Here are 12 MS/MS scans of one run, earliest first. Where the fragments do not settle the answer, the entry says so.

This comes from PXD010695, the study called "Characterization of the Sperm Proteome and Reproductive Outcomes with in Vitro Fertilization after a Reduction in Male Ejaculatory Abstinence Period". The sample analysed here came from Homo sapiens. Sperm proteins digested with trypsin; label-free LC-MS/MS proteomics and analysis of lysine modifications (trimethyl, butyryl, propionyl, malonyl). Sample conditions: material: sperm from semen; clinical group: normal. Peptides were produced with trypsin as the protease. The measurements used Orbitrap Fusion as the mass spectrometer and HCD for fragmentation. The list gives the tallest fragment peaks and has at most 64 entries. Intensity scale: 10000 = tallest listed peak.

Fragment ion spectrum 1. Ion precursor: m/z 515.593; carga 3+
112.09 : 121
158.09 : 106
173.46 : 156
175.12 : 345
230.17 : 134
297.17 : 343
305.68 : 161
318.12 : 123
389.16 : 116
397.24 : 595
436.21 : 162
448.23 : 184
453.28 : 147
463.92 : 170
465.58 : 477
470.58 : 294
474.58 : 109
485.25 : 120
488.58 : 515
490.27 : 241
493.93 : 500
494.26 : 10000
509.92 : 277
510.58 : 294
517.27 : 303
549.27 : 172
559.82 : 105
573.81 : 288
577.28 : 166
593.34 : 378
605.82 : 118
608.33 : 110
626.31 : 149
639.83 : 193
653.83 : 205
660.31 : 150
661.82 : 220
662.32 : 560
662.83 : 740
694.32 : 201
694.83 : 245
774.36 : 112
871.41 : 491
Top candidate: (+229.16)-SHRPNM(+15.99)ELC(+57.02)R (prob. 0.90)
Ions assigned:
112.09 : 121 = imm(R-NH3)
158.09 : 106 = y1-NH3
173.46 : 156 = ?
175.12 : 345 = y1
230.17 : 134 = cleaved tag
297.17 : 343 = b3-NH3(2+)
305.68 : 161 = b3(2+)
318.12 : 123 = y2-NH3
389.16 : 116 = ?
397.24 : 595 = ?
436.21 : 162 = ?
448.23 : 184 = y3
453.28 : 147 = ?
463.92 : 170 = ?
465.58 : 477 = ?
470.58 : 294 = ?
474.58 : 109 = ?
485.25 : 120 = ?
488.58 : 515 = ?
490.27 : 241 = ?
493.93 : 500 = ?
494.26 : 10000 = precursor-CH4SO(3+)
509.92 : 277 = precursor-NH3(3+)
510.58 : 294 = ?
517.27 : 303 = ?
549.27 : 172 = b7(2+)
559.82 : 105 = ?
573.81 : 288 = ?
577.28 : 166 = y4
593.34 : 378 = b3-NH3
605.82 : 118 = b8(2+)
608.33 : 110 = ?
626.31 : 149 = ?
639.83 : 193 = ?
653.83 : 205 = ?
660.31 : 150 = y5-CH4SO
661.82 : 220 = ?
662.32 : 560 = ?
662.83 : 740 = ?
694.32 : 201 = ?
694.83 : 245 = ?
774.36 : 112 = y6-CH4SO
871.41 : 491 = y7-CH4SO

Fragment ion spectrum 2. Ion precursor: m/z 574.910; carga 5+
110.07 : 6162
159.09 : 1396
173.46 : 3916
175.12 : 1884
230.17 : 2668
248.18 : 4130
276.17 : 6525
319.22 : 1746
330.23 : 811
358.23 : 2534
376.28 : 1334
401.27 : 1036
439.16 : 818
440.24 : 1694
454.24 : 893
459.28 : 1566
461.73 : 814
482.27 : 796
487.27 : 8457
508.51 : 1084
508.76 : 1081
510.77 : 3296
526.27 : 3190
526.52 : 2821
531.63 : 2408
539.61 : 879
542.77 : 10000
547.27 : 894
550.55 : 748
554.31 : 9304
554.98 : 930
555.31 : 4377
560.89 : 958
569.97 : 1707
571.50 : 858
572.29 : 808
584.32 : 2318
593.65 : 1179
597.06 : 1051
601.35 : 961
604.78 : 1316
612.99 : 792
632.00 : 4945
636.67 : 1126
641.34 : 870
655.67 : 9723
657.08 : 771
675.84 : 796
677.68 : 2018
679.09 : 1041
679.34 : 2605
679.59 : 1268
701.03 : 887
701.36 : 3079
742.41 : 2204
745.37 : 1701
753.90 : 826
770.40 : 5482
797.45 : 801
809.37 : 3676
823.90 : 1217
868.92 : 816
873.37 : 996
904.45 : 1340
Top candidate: no peptide assigned

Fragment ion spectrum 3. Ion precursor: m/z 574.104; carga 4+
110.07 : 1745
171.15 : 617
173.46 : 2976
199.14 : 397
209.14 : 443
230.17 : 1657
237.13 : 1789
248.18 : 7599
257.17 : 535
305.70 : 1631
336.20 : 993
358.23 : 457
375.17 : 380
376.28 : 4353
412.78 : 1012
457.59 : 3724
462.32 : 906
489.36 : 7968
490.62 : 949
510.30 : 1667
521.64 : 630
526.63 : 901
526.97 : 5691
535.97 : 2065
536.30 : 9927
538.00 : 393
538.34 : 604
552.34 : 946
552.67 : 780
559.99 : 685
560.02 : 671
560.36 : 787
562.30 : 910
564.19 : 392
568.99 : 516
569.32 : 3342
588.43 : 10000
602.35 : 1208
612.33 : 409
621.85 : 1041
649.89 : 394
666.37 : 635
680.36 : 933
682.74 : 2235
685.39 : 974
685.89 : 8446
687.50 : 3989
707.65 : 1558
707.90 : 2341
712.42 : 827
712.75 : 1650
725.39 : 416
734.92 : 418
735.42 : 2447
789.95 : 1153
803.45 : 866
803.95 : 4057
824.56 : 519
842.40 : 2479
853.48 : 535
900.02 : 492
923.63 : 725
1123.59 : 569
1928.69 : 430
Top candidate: none found

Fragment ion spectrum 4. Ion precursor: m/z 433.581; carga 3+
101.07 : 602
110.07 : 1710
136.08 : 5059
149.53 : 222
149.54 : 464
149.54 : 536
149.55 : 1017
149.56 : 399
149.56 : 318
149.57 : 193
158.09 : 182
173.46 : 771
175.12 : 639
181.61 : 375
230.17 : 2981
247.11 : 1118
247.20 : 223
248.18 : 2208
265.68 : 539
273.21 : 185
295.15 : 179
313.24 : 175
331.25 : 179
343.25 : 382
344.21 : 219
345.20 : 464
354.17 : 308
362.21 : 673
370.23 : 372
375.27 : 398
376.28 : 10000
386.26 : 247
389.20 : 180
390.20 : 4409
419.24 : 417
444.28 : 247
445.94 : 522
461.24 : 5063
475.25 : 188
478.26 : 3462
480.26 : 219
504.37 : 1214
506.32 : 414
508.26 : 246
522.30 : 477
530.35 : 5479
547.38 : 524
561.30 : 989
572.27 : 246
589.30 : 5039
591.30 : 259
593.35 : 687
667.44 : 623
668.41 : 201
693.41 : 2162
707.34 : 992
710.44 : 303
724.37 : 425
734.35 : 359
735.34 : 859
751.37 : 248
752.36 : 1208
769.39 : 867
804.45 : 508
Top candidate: no peptide assigned

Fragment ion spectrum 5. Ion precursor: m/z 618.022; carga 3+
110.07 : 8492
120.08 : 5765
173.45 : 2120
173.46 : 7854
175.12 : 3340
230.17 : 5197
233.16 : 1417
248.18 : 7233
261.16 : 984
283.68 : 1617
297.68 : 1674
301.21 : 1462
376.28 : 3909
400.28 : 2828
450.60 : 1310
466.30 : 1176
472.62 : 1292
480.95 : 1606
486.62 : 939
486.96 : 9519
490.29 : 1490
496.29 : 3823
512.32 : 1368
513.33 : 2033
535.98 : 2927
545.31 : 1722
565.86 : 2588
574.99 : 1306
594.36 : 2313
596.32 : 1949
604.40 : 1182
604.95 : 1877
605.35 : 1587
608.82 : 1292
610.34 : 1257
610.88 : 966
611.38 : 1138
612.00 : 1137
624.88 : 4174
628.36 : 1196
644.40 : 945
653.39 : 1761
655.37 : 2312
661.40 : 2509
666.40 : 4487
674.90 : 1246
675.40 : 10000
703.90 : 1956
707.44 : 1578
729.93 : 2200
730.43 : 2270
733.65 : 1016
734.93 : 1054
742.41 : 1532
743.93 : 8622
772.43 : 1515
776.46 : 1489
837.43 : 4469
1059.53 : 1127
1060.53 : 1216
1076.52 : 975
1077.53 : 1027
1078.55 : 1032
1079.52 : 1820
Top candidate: not identified

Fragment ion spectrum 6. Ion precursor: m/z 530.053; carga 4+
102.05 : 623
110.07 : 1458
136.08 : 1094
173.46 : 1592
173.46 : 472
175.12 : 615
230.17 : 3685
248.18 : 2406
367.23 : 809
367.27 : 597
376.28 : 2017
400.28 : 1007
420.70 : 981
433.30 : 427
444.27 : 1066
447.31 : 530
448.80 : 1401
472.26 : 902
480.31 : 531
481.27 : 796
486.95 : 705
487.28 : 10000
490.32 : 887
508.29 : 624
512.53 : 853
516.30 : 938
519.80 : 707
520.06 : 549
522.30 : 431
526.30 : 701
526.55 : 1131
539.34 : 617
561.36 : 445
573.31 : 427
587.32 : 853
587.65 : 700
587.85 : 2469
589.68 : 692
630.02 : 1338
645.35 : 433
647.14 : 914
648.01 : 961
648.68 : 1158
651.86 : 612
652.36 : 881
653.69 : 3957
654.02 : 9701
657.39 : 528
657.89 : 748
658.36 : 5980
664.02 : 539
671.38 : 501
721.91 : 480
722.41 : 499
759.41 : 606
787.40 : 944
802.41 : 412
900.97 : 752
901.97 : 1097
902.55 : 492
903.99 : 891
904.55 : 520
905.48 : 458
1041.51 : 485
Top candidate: (+229.16)-GIEEERDYYK(+229.16)K(+229.16) (prob. 0.90)
Ions assigned:
102.05 : 623 = imm(E)
110.07 : 1458 = ?
136.08 : 1094 = imm(Y)
173.46 : 1592 = ?
173.46 : 472 = ?
175.12 : 615 = ?
230.17 : 3685 = cleaved tag
248.18 : 2406 = ?
367.23 : 809 = ?
367.27 : 597 = y2(2+)
376.28 : 2017 = y1
400.28 : 1007 = b2
420.70 : 981 = ?
433.30 : 427 = ?
444.27 : 1066 = y6(3+)
447.31 : 530 = ?
448.80 : 1401 = y3(2+)
472.26 : 902 = b6(2+)
480.31 : 531 = ?
481.27 : 796 = ?
486.95 : 705 = ?
487.28 : 10000 = y7(3+)
490.32 : 887 = ?
508.29 : 624 = ?
512.53 : 853 = ?
516.30 : 938 = ?
519.80 : 707 = ?
520.06 : 549 = ?
522.30 : 431 = ?
526.30 : 701 = ?
526.55 : 1131 = ?
539.34 : 617 = ?
561.36 : 445 = ?
573.31 : 427 = y9(3+)
587.32 : 853 = ?
587.65 : 700 = ?
587.85 : 2469 = y5(2+)
589.68 : 692 = ?
630.02 : 1338 = ?
645.35 : 433 = ?
647.14 : 914 = ?
648.01 : 961 = ?
648.68 : 1158 = ?
651.86 : 612 = ?
652.36 : 881 = ?
653.69 : 3957 = ?
654.02 : 9701 = ?
657.39 : 528 = y6-NH3(2+)
657.89 : 748 = y6-NH3(2+) 13C
658.36 : 5980 = b4
664.02 : 539 = ?
671.38 : 501 = ?
721.91 : 480 = y7-NH3(2+)
722.41 : 499 = y7-NH3(2+) 13C
759.41 : 606 = a5
787.40 : 944 = b5
802.41 : 412 = ?
900.97 : 752 = ?
901.97 : 1097 = ?
902.55 : 492 = ?
903.99 : 891 = ?
904.55 : 520 = ?
905.48 : 458 = ?
1041.51 : 485 = b7-NH3

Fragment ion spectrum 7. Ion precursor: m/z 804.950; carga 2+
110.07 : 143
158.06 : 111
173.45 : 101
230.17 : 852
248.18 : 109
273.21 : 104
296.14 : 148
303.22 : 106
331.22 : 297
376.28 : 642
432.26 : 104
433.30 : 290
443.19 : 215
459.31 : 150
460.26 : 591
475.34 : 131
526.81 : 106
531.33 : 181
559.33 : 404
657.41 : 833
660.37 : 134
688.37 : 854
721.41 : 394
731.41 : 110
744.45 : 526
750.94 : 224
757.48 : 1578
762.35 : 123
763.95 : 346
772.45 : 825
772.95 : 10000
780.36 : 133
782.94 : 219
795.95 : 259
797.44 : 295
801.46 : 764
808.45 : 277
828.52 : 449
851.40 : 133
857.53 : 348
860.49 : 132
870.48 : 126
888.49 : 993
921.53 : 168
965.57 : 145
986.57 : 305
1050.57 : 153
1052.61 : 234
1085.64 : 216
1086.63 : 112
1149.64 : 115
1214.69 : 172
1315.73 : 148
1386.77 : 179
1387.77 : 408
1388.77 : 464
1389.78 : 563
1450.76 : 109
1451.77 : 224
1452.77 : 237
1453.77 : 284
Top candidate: (+229.16)-TEVELSPTM(+15.99)K(+229.16) (prob. 0.99)
Ions assigned:
110.07 : 143 = ?
158.06 : 111 = ?
173.45 : 101 = ?
230.17 : 852 = cleaved tag
248.18 : 109 = ?
273.21 : 104 = ?
296.14 : 148 = ?
303.22 : 106 = a1
331.22 : 297 = b1
376.28 : 642 = y1
432.26 : 104 = a2
433.30 : 290 = ?
443.19 : 215 = ?
459.31 : 150 = y2-CH4SO
460.26 : 591 = b2
475.34 : 131 = ?
526.81 : 106 = ?
531.33 : 181 = a3
559.33 : 404 = b3
657.41 : 833 = y4-CH4SO
660.37 : 134 = a4
688.37 : 854 = b4
721.41 : 394 = y4
731.41 : 110 = ?
744.45 : 526 = y5-CH4SO
750.94 : 224 = ?
757.48 : 1578 = ?
762.35 : 123 = ?
763.95 : 346 = ?
772.45 : 825 = ?
772.95 : 10000 = precursor-CH4SO(2+)
780.36 : 133 = ?
782.94 : 219 = ?
795.95 : 259 = precursor-H2O(2+)
797.44 : 295 = ?
801.46 : 764 = b5
808.45 : 277 = y5
828.52 : 449 = ?
851.40 : 133 = ?
857.53 : 348 = y6-CH4SO
860.49 : 132 = a6
870.48 : 126 = b6-H2O
888.49 : 993 = b6
921.53 : 168 = y6
965.57 : 145 = ?
986.57 : 305 = y7-CH4SO
1050.57 : 153 = y7
1052.61 : 234 = ?
1085.64 : 216 = y8-CH4SO
1086.63 : 112 = ?
1149.64 : 115 = y8
1214.69 : 172 = y9-CH4SO
1315.73 : 148 = ?
1386.77 : 179 = ?
1387.77 : 408 = ?
1388.77 : 464 = ?
1389.78 : 563 = ?
1450.76 : 109 = ?
1451.77 : 224 = ?
1452.77 : 237 = ?
1453.77 : 284 = ?

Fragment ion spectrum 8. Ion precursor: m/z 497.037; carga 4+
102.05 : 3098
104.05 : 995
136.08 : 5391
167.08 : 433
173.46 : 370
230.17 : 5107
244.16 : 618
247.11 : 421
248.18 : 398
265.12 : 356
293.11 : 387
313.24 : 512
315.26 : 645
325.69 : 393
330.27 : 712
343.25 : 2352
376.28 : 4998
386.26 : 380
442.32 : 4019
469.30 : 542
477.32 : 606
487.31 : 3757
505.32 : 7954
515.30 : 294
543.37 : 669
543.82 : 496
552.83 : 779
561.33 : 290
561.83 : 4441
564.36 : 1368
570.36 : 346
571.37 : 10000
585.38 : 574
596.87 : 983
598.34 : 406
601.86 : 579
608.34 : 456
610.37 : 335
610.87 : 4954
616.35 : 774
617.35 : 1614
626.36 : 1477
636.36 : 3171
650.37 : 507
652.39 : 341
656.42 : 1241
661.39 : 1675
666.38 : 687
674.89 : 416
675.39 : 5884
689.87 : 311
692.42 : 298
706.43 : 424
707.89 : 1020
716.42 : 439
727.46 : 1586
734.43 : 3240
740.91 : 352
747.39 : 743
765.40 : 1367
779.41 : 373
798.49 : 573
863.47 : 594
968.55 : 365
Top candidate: (+229.16)-IVEYEK(+229.16)EMEK(+229.16) (prob. 0.99)
Ions assigned:
102.05 : 3098 = imm(E)
104.05 : 995 = imm(M)
136.08 : 5391 = imm(Y)
167.08 : 433 = ?
173.46 : 370 = ?
230.17 : 5107 = cleaved tag
244.16 : 618 = y2-H2O(2+)
247.11 : 421 = ?
248.18 : 398 = ?
265.12 : 356 = internal EY-CO
293.11 : 387 = internal EY
313.24 : 512 = ?
315.26 : 645 = a1
325.69 : 393 = ?
330.27 : 712 = ?
343.25 : 2352 = b1
376.28 : 4998 = y1
386.26 : 380 = ?
442.32 : 4019 = b2
469.30 : 542 = ?
477.32 : 606 = ?
487.31 : 3757 = y2-H2O
505.32 : 7954 = y2
515.30 : 294 = ?
543.37 : 669 = a3
543.82 : 496 = ?
552.83 : 779 = y5-H2O(2+)
561.33 : 290 = ?
561.83 : 4441 = y5(2+)
564.36 : 1368 = ?
570.36 : 346 = ?
571.37 : 10000 = b3
585.38 : 574 = ?
596.87 : 983 = ?
598.34 : 406 = internal EK(+229.16)E-H2O
601.86 : 579 = b6-H2O(2+)
608.34 : 456 = ?
610.37 : 335 = ?
610.87 : 4954 = b6(2+)
616.35 : 774 = internal EK(+229.16)E
617.35 : 1614 = y6-H2O(2+)
626.36 : 1477 = y6(2+)
636.36 : 3171 = y3
650.37 : 507 = internal YEK(+229.16)
652.39 : 341 = ?
656.42 : 1241 = ?
661.39 : 1675 = ?
666.38 : 687 = b7-H2O(2+)
674.89 : 416 = ?
675.39 : 5884 = b7(2+)
689.87 : 311 = ?
692.42 : 298 = ?
706.43 : 424 = a4
707.89 : 1020 = y7(2+)
716.42 : 439 = b4-H2O
727.46 : 1586 = ?
734.43 : 3240 = b4
740.91 : 352 = b8(2+)
747.39 : 743 = y4-H2O
765.40 : 1367 = y4
779.41 : 373 = internal EYEK(+229.16)
798.49 : 573 = ?
863.47 : 594 = b5
968.55 : 365 = ?

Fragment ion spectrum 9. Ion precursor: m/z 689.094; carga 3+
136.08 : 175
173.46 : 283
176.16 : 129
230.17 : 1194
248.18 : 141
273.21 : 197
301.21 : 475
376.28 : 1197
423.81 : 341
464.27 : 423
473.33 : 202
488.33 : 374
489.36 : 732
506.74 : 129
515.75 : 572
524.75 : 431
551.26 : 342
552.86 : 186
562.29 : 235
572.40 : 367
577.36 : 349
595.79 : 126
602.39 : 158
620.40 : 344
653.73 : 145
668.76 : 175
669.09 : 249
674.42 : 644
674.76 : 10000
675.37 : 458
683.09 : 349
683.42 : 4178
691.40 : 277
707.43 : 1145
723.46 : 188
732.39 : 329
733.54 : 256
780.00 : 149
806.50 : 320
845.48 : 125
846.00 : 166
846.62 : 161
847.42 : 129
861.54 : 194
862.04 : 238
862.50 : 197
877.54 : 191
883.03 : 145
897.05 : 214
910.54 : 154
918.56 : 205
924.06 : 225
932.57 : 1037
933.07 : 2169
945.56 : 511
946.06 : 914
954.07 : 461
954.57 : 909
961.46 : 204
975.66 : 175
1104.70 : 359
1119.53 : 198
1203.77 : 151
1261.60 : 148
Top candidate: (+229.16)-STEK(+229.16)GEELK(+229.16)K(+229.16) (prob. 0.70)
Ions assigned:
136.08 : 175 = ?
173.46 : 283 = ?
176.16 : 129 = ?
230.17 : 1194 = cleaved tag
248.18 : 141 = ?
273.21 : 197 = ?
301.21 : 475 = ?
376.28 : 1197 = y1
423.81 : 341 = y3(2+)
464.27 : 423 = ?
473.33 : 202 = ?
488.33 : 374 = y4(2+)
489.36 : 732 = ?
506.74 : 129 = ?
515.75 : 572 = ?
524.75 : 431 = ?
551.26 : 342 = ?
552.86 : 186 = y5(2+)
562.29 : 235 = ?
572.40 : 367 = ?
577.36 : 349 = ?
595.79 : 126 = ?
602.39 : 158 = ?
620.40 : 344 = ?
653.73 : 145 = ?
668.76 : 175 = ?
669.09 : 249 = ?
674.42 : 644 = ?
674.76 : 10000 = ?
675.37 : 458 = ?
683.09 : 349 = precursor-H2O(3+)
683.42 : 4178 = precursor-NH3(3+)
691.40 : 277 = ?
707.43 : 1145 = ?
723.46 : 188 = ?
732.39 : 329 = ?
733.54 : 256 = y2
780.00 : 149 = ?
806.50 : 320 = ?
845.48 : 125 = ?
846.00 : 166 = ?
846.62 : 161 = y3
847.42 : 129 = ?
861.54 : 194 = ?
862.04 : 238 = ?
862.50 : 197 = ?
877.54 : 191 = ?
883.03 : 145 = ?
897.05 : 214 = ?
910.54 : 154 = ?
918.56 : 205 = ?
924.06 : 225 = ?
932.57 : 1037 = ?
933.07 : 2169 = ?
945.56 : 511 = ?
946.06 : 914 = ?
954.07 : 461 = ?
954.57 : 909 = ?
961.46 : 204 = ?
975.66 : 175 = y4
1104.70 : 359 = y5
1119.53 : 198 = ?
1203.77 : 151 = ?
1261.60 : 148 = ?

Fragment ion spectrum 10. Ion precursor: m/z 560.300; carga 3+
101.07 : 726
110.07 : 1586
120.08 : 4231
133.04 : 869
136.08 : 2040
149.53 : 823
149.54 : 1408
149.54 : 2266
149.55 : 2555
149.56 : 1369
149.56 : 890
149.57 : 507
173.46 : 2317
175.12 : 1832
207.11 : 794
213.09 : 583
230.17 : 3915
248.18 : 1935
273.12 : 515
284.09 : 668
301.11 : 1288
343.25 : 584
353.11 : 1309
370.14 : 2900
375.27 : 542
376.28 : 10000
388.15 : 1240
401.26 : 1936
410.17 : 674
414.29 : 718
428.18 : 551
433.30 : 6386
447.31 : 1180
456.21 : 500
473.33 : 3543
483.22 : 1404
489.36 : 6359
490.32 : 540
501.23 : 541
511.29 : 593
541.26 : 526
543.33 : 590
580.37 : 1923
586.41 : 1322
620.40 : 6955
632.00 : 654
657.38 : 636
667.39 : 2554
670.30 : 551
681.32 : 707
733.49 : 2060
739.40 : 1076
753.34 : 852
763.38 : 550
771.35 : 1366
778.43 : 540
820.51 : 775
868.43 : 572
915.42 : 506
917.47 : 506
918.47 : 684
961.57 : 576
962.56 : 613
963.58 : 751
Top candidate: no peptide assigned

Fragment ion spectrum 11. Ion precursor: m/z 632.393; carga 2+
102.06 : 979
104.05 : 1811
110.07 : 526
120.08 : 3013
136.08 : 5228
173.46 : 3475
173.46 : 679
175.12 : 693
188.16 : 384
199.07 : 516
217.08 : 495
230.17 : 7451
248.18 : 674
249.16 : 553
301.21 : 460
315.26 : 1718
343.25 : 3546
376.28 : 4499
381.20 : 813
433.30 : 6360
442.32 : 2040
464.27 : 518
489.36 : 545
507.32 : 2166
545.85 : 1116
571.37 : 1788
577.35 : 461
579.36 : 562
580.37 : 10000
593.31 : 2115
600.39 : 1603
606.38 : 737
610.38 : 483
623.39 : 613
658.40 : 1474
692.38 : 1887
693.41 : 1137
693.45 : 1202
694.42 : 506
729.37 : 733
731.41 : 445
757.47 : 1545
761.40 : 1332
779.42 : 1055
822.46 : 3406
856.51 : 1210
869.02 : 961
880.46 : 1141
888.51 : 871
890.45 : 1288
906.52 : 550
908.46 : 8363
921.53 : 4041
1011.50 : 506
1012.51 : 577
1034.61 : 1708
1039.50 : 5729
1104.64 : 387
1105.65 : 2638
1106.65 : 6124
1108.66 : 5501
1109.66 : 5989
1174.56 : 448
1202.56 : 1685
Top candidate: (+229.16)-LVESVMK(+229.16) (prob. 0.99)
Ions assigned:
102.06 : 979 = imm(E)
104.05 : 1811 = imm(M)
110.07 : 526 = ?
120.08 : 3013 = ?
136.08 : 5228 = ?
173.46 : 3475 = ?
173.46 : 679 = ?
175.12 : 693 = ?
188.16 : 384 = ?
199.07 : 516 = ?
217.08 : 495 = ?
230.17 : 7451 = cleaved tag
248.18 : 674 = ?
249.16 : 553 = ?
301.21 : 460 = ?
315.26 : 1718 = a1
343.25 : 3546 = b1
376.28 : 4499 = y1
381.20 : 813 = ?
433.30 : 6360 = ?
442.32 : 2040 = b2
464.27 : 518 = ?
489.36 : 545 = ?
507.32 : 2166 = y2
545.85 : 1116 = ?
571.37 : 1788 = b3
577.35 : 461 = ?
579.36 : 562 = ?
580.37 : 10000 = ?
593.31 : 2115 = ?
600.39 : 1603 = ?
606.38 : 737 = y3
610.38 : 483 = ?
623.39 : 613 = precursor-H2O(2+)
658.40 : 1474 = b4
692.38 : 1887 = ?
693.41 : 1137 = ?
693.45 : 1202 = ?
694.42 : 506 = ?
729.37 : 733 = ?
731.41 : 445 = ?
757.47 : 1545 = b5
761.40 : 1332 = ?
779.42 : 1055 = ?
822.46 : 3406 = y5
856.51 : 1210 = ?
869.02 : 961 = ?
880.46 : 1141 = ?
888.51 : 871 = b6
890.45 : 1288 = ?
906.52 : 550 = ?
908.46 : 8363 = ?
921.53 : 4041 = y6
1011.50 : 506 = ?
1012.51 : 577 = ?
1034.61 : 1708 = ?
1039.50 : 5729 = ?
1104.64 : 387 = ?
1105.65 : 2638 = ?
1106.65 : 6124 = ?
1108.66 : 5501 = ?
1109.66 : 5989 = ?
1174.56 : 448 = ?
1202.56 : 1685 = ?
Likely also present: (+229.16)-SFEVSEMYIFGK(+229.16) [z=3] - y2 = 433.30, b2 = 464.27, y3 = 580.37, b3 = 593.31, b4 = 692.38, y4 = 693.45, b5 = 779.42, y5 = 856.51, b6 = 908.46, b7 = 1039.50, b8 = 1202.56

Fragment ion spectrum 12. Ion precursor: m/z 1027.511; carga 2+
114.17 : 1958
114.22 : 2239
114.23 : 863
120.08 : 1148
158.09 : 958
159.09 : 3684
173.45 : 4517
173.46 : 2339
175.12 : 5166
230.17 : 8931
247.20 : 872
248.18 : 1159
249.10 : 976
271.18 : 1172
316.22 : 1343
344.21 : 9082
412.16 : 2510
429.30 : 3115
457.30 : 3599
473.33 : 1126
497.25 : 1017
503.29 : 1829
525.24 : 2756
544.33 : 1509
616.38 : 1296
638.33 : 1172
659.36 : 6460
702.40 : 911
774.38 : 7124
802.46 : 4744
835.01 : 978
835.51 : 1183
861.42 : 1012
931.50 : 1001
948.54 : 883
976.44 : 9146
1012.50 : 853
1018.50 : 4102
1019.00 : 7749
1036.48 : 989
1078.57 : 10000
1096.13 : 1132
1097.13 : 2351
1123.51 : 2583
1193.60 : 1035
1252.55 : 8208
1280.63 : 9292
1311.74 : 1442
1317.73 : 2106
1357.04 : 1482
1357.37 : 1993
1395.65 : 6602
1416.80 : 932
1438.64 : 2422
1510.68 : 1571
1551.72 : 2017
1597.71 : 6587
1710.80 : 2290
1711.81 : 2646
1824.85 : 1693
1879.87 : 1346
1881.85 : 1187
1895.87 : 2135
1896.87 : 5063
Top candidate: (+229.16)-NISDDSDFEWLSQLR (prob. 0.99)
Ions assigned:
114.17 : 1958 = ?
114.22 : 2239 = ?
114.23 : 863 = ?
120.08 : 1148 = imm(F)
158.09 : 958 = y1-NH3
159.09 : 3684 = imm(W)
173.45 : 4517 = ?
173.46 : 2339 = ?
175.12 : 5166 = y1
230.17 : 8931 = cleaved tag
247.20 : 872 = ?
248.18 : 1159 = ?
249.10 : 976 = ?
271.18 : 1172 = y2-NH3
316.22 : 1343 = a1
344.21 : 9082 = b1
412.16 : 2510 = ?
429.30 : 3115 = a2
457.30 : 3599 = b2
473.33 : 1126 = ?
497.25 : 1017 = ?
503.29 : 1829 = y4
525.24 : 2756 = ?
544.33 : 1509 = b3
616.38 : 1296 = y5
638.33 : 1172 = ?
659.36 : 6460 = b4
702.40 : 911 = ?
774.38 : 7124 = b5
802.46 : 4744 = y6
835.01 : 978 = ?
835.51 : 1183 = ?
861.42 : 1012 = b6
931.50 : 1001 = y7
948.54 : 883 = ?
976.44 : 9146 = b7
1012.50 : 853 = ?
1018.50 : 4102 = precursor-H2O(2+)
1019.00 : 7749 = precursor-NH3(2+)
1036.48 : 989 = ?
1078.57 : 10000 = y8
1096.13 : 1132 = ?
1097.13 : 2351 = ?
1123.51 : 2583 = b8
1193.60 : 1035 = y9
1252.55 : 8208 = b9
1280.63 : 9292 = y10
1311.74 : 1442 = ?
1317.73 : 2106 = ?
1357.04 : 1482 = ?
1357.37 : 1993 = ?
1395.65 : 6602 = y11
1416.80 : 932 = ?
1438.64 : 2422 = b10
1510.68 : 1571 = y12
1551.72 : 2017 = b11
1597.71 : 6587 = y13
1710.80 : 2290 = y14
1711.81 : 2646 = y14 13C
1824.85 : 1693 = ?
1879.87 : 1346 = ?
1881.85 : 1187 = ?
1895.87 : 2135 = ?
1896.87 : 5063 = ?